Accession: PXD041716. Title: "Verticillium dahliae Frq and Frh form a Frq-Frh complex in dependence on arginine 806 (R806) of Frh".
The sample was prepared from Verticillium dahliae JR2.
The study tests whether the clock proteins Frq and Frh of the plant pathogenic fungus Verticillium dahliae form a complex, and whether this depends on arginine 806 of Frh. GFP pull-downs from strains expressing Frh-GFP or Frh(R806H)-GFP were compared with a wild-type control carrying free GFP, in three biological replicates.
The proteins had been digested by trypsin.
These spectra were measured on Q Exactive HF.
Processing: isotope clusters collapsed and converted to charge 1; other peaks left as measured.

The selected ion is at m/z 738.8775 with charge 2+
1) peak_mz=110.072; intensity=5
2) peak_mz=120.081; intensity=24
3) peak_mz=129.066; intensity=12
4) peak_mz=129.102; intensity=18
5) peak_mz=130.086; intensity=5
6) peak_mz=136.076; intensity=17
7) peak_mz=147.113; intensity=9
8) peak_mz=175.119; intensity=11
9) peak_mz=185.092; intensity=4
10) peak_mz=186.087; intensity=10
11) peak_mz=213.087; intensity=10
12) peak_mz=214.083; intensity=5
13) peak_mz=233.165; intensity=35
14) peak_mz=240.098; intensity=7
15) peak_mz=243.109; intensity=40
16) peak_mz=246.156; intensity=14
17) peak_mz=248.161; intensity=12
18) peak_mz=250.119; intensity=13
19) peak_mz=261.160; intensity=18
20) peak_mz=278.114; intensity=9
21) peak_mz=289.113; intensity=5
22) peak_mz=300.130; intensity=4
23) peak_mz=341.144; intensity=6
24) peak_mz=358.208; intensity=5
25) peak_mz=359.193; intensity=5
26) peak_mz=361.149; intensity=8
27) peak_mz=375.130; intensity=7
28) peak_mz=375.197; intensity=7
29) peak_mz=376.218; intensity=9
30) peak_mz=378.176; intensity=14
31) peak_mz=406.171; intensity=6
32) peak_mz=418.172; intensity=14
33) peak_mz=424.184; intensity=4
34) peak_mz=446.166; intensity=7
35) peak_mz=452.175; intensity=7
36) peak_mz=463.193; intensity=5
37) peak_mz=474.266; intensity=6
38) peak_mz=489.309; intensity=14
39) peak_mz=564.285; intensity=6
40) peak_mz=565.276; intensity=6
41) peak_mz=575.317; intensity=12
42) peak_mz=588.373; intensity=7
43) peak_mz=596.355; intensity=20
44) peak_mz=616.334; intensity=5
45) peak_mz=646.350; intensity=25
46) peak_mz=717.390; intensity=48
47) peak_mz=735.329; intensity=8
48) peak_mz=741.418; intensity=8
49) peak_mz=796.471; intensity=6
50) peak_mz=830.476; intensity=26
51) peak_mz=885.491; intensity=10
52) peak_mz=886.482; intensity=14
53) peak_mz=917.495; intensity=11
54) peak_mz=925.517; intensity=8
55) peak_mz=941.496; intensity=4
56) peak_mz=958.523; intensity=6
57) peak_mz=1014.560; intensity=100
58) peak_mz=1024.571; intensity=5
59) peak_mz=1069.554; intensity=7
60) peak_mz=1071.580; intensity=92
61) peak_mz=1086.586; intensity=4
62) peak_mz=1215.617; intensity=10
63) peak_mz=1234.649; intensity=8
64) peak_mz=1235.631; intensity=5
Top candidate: GANYGPSLAATVEAR
Assignment confidence: 99%
Modified residues: none; Calculated monoisotopic mass: 1475.7369 Da; Precursor mass error: +2.4 ppm; Explained intensity: 58%; Cleavages seen: 13 of 14; Observed mass: 1475.740 Da
Ion assignments: 1014.560 = y10, 1071.580 = y11, 717.390 = y7, 243.109 = b3, 830.476 = y8, 646.350 = y6, 136.076 = Imm-Y, 246.156 = y2, 378.176 = a4, 250.119 = NY-28 internal, 575.317 = y5, 129.066 = b2, 917.495 = y9, 175.119 = y1, 186.087 = AN internal, 278.114 = NY internal, 1234.649 = y12, 446.166 = b5-17, 375.197 = y3, 474.266 = y4, 406.171 = b4, 463.193 = b5, 359.193 = y7(2+), 185.092 = PS internal